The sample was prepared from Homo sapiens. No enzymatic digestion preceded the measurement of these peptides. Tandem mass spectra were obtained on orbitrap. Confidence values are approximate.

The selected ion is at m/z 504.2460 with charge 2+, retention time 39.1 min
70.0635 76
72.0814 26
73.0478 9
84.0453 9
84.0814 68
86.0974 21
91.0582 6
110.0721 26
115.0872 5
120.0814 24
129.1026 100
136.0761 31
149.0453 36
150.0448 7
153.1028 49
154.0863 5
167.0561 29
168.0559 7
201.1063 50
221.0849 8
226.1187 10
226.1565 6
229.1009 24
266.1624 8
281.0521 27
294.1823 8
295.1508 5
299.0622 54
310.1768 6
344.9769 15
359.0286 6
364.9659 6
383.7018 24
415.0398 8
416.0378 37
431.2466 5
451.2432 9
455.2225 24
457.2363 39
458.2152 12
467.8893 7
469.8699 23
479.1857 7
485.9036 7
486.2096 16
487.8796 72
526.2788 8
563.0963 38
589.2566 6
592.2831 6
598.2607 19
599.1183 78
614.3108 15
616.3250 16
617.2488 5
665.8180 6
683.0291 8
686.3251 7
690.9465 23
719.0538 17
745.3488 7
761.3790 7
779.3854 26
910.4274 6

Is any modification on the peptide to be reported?
The answer is no.

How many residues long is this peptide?
The peptide is 9 residues long.

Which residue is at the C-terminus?
Phenylalanine, written F.

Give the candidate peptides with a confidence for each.
- PMYGAGHKF, probability 98%

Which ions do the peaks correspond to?
immonium P at 70.0635, immonium K-NH3 at 84.0814, a2 at 201.1063, immonium Y at 136.0761, y7 at 779.3854, immonium H at 110.0721, immonium F at 120.0814, b2 at 229.1009, y6 at 616.3250, y2 at 294.1823, y8 at 910.4274, y3 at 431.2466

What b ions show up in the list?
b2.

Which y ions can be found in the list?
y2, y3, y6, y7 and y8.